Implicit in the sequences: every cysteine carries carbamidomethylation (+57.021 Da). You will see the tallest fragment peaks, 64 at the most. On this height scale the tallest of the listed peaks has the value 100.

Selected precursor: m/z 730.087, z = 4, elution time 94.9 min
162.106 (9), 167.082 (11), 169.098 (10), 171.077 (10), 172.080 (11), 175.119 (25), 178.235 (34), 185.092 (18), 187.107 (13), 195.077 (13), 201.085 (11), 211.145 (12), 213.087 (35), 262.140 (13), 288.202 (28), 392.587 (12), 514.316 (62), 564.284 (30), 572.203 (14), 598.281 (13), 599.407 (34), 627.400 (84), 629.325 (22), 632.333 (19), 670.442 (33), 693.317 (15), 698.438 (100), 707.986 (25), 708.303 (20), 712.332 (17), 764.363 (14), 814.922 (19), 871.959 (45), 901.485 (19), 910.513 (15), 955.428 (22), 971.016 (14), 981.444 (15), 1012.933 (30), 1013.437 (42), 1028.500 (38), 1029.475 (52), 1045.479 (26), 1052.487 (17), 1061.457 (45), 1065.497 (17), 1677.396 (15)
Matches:
#1 RPLFLAPDFDRWLDES(+79.97)DAEM(+15.99)ELR	0.99
Mods: phosphorylation on S16 and oxidation on M20 | Molecular formula: C126H190N33O43PS | Monoisotopic mass: 2916.3154 Da | Matched intensity: 63% | Bonds covered: 9 of 22 | Protein match: Very-long-chain (3R)-3-hydroxyacyl-CoA dehydratase 3 (Hacd3, Q8K2C9) | Protein positions: 99-121 | Species: Mus musculus | Residues whose order the peaks leave open: R1-F4, P7-D8, F9-D14, E15-D17, A18-E19, M20-E21
What each peak is: 169.098 is int(AP), 175.119 is y1, 185.092 is int(PD-CO), 201.085 is int(AE), 211.145 is int(PL), 213.087 is int(PD), 288.202 is y2, 514.316 is b4, 564.284 is y4, 599.407 is a5, 627.400 is b5, 629.325 is y5-CH4SO, 670.442 is a6, 698.438 is b6, 764.363 is y6, 871.959 is b14++, 910.513 is b8, 955.428 is y15-H3PO4++, 1012.933 is y16-H3PO4++, 1013.437 is y16-H3PO4++ M+1, 1028.500 is b17-H3PO4++, 1061.457 is y17-H3PO4++

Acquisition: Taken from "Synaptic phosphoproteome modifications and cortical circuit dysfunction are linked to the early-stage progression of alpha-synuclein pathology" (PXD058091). The analysed material came from Mus musculus. Conditions of this sample: strain: C57; material: sensorimotor cortex homogenate; treatment: monomeric alpha-synuclein (control); time: 3 months post-injection; extract: phosphopeptide enrichment (PolyMAC). The peptides result from digestion with trypsin. MS2 spectra: HCD, acquired on Orbitrap Fusion Lumos.